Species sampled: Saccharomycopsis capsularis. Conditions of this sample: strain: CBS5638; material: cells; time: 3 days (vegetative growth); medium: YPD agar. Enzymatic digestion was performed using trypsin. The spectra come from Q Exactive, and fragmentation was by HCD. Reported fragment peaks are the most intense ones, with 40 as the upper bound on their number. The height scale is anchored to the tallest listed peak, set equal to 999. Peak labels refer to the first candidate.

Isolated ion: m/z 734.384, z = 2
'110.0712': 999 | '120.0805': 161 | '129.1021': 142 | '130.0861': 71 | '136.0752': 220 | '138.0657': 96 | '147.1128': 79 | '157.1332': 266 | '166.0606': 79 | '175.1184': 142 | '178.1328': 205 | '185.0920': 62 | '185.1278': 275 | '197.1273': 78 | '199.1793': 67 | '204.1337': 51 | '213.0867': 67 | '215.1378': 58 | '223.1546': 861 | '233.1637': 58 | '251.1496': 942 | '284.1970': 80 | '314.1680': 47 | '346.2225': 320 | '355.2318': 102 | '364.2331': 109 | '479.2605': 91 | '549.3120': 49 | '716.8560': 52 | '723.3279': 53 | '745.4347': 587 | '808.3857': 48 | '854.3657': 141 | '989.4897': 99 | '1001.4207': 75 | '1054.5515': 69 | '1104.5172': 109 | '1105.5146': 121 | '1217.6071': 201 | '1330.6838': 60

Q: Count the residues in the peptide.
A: Peptide length = 12 residues.

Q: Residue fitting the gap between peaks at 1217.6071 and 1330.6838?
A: gap=113.0767; residue=leucine or isoleucine (L/I); residue mass=113.0841

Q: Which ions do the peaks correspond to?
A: y1 +R = 175.1184; y4 +LFN = 549.3120; y6 +PV = 745.4347; y8 +ED = 989.4897; y9 +D = 1104.5172; y10 +I = 1217.6071; y11 +L = 1330.6838; b2 +HL = 251.1496; b3 +I = 364.2331; b4 +D = 479.2605; b6 +ED = 723.3279; b3-H2O = 346.2225; a2 = 223.1546; internal-DP-CO = 185.0920; internal-PV = 197.1273; internal-DP = 213.0867; imm(H) = 110.0712; imm(F) = 120.0805; y9 isotope = 1105.5146

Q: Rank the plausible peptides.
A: HLIDEDPVLFNR
Probability correct: 0.99

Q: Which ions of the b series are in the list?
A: b2, b3, b4 and b6.

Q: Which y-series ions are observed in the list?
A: y1, y4, y6, y8, y9, y10 and y11.

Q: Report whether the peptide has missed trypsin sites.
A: No.

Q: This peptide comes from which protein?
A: DNA-directed RNA polymerase subunit (I7AW10), residues 248 to 259.